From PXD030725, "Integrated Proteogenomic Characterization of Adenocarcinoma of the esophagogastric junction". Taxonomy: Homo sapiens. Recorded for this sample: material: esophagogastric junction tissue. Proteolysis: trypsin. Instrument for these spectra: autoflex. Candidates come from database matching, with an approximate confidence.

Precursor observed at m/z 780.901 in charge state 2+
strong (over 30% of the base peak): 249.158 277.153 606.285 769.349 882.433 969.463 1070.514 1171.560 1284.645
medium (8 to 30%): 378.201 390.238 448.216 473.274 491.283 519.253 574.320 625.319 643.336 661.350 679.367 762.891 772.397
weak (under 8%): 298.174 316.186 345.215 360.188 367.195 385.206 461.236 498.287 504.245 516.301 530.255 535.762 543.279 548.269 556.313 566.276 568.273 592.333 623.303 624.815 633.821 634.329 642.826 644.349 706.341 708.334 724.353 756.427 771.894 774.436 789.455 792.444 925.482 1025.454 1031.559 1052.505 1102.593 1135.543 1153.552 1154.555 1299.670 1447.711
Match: LYITTSLYSAWDK
Reliability: 99%
Modified residues: none
Chemical formula: C74H109N15O22
Monoisotopic mass: 1559.7872 Da
Bond coverage: 11 of 12
Species: Homo sapiens
Stretches of unproven order: D12-K13
Peaks accounted for: y10 at 1171.560 | b2 at 277.153 | y8 at 969.463 | y9 at 1070.514 | y6 at 769.349 | a2 at 249.158 | y11 at 1284.645 | y5 at 606.285 | y7 at 882.433 | y4 at 519.253 | b3 at 390.238 | y3 at 448.216 | b4 at 491.283 | b5-H2O at 574.320 | b6-H2O at 661.350 | b4-H2O at 473.274 | int(YIT) at 378.201 | b6 at 679.367 | parent-NH3^2 at 772.397 | y10-H2O at 1153.552 | y10-H2O M+1 at 1154.555 | y11^2 at 642.826 | parent-H2O^2 at 771.894 | y12^2 at 724.353 | y11-H2O^2 at 633.821 | y12 at 1447.711 | int(ITT-H2O) at 298.174 | b7 at 792.444 | y9-H2O at 1052.505 | b7-H2O at 774.436 | b5 at 592.333 | int(YIT-H2O) at 360.188 | y9^2 at 535.762 | int(ITT) at 316.186 | b11 at 1299.670